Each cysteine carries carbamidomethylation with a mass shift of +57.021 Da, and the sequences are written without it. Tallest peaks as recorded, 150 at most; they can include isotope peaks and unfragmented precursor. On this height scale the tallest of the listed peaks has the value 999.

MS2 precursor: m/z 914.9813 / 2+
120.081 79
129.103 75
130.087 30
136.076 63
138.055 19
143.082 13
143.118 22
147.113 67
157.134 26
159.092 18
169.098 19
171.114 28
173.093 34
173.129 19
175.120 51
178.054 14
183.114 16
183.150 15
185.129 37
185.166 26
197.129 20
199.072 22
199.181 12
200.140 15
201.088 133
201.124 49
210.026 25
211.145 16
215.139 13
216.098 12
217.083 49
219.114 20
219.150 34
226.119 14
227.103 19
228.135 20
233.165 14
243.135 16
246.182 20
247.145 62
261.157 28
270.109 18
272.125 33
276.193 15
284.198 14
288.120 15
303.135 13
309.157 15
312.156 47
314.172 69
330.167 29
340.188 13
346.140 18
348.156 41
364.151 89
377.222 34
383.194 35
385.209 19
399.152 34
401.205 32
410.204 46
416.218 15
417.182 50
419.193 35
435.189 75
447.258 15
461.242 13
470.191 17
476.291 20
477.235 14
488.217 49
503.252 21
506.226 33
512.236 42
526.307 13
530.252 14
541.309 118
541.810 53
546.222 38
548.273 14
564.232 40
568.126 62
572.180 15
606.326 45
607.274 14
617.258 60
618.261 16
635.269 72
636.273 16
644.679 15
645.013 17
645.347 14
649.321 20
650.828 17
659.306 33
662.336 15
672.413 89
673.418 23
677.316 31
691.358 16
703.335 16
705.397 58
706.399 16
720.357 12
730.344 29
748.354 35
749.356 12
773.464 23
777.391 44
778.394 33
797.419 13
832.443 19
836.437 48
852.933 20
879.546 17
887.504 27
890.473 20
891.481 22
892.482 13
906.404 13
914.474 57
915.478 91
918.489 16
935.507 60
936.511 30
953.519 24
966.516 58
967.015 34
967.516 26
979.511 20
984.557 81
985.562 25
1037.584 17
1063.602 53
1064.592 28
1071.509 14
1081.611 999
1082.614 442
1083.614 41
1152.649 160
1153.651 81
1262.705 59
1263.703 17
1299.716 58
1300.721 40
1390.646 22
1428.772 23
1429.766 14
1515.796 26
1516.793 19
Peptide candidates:
* AEISEFAPPNTPVVMVK	99%
Formula: C83H133N19O25S | Share of listed intensity explained: 63% | Organism: Homo sapiens | Order not fixed by the main ion series: A1-E2, P12-V13
Identified fragments: 120.081 is immonium F, 129.103 is y(1)-H2O, 130.087 is y(1)-NH3, 147.113 is y(1), 169.098 is internal AP, 173.093 is a(2), 173.129 is internal IS-CO, 183.114 is internal IS-H2O, 197.129 is internal PV, 199.072 is internal SE-H2O, 201.088 is b(2), 201.124 is internal IS, 215.139 is internal EI-CO, 216.098 is internal NT, 217.083 is internal SE, 219.114 is internal FA, 243.135 is internal EI, 246.182 is y(2), 309.157 is internal PPN, 312.156 is internal EIS-H2O, 314.172 is b(3), 330.167 is internal EIS, 346.140 is internal SEF-H2O, 348.156 is internal EFA, 364.151 is internal SEF, 377.222 is y(3), 383.194 is b(4)-H2O, 401.205 is b(4), 410.204 is internal PPNT, 435.189 is internal SEFA, 476.291 is y(4), 477.235 is internal ISEF, 512.236 is b(5)-H2O, 526.307 is internal PVVMV, 530.252 is b(5), 541.309 is y(10)^2, 541.810 is y(10)^2+i, 606.326 is internal PPNTPV, 649.321 is a(6), 659.306 is b(6)-H2O, 672.413 is y(6), 673.418 is y(6)+i, 677.316 is b(6), 720.357 is a(7), 730.344 is b(7)-H2O, 748.354 is b(7), 749.356 is b(7)+i, 773.464 is y(7), 887.504 is y(8), 984.557 is y(9), 985.562 is y(9)+i, 1063.602 is y(10)-H2O, 1064.592 is y(10)-NH3, 1081.611 is y(10), 1082.614 is y(10)+i, 1083.614 is y(10)+2i, 1152.649 is y(11), 1153.651 is y(11)+i, 1299.716 is y(12), 1300.721 is y(12)+i, 1428.772 is y(13), 1429.766 is y(13)+i, 1515.796 is y(14), 1516.793 is y(14)+i

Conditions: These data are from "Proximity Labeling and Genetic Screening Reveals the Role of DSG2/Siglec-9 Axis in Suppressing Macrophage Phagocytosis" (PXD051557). Taxonomy: Homo sapiens. Recorded for this sample: strain: A375 melanoma cell line; material: cells; extract: streptavidin enrichment of biotinylated proteins. The proteins underwent trypsin digestion. How were the spectra acquired? On Q Exactive, using HCD.